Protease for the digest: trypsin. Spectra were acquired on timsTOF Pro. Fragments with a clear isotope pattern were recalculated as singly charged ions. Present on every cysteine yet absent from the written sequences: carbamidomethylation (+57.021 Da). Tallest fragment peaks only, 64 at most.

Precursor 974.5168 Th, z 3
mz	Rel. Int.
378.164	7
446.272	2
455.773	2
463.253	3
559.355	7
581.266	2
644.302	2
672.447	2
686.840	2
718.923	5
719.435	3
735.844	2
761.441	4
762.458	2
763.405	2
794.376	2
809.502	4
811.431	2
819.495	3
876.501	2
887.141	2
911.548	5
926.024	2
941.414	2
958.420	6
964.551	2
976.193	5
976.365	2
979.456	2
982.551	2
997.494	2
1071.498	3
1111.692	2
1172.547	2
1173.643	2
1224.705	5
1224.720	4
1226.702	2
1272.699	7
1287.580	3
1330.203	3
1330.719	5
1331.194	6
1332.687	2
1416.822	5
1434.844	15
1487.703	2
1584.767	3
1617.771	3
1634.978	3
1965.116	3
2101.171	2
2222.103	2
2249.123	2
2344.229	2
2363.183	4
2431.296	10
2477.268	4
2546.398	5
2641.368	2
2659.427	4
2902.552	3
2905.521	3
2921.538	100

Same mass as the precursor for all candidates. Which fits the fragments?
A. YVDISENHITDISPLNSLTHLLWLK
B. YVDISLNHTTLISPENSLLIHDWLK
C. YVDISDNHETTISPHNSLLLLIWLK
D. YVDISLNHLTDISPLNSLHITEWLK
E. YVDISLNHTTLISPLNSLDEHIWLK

Which one? A, YVDISENHITDISPLNSLTHLLWLK. Ion types: b and y; matched: 26 for A, 8 for B, 10 for C, 7 for D and 9 for E.

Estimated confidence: 99%
Peak annotations: 378.164 = b3; 446.272 = y3; 455.773 = y7^2+; 559.355 = y4; 644.302 = b11^2+; 672.447 = y5; 735.844 = b13-17^2+; 761.441 = y13^2+; 809.502 = y6; 887.141 = y23^3+; 926.024 = y16^2+; 941.414 = b8-17; 958.420 = b8; 982.551 = y17^2+; 997.494 = b18-18^2+; 1071.498 = b9; 1172.547 = b10; 1224.705 = y10; 1272.699 = y22^2+; 1287.580 = b11; 1330.203 = y23^2+; 1416.822 = y12-18; 1434.844 = y12; 1487.703 = b13; 1584.767 = b14; 1634.978 = y14; 2101.171 = y18; 2344.229 = y20; 2363.183 = b21; 2431.296 = y21; 2641.368 = y23-18; 2659.427 = y23; 2921.538 = precursor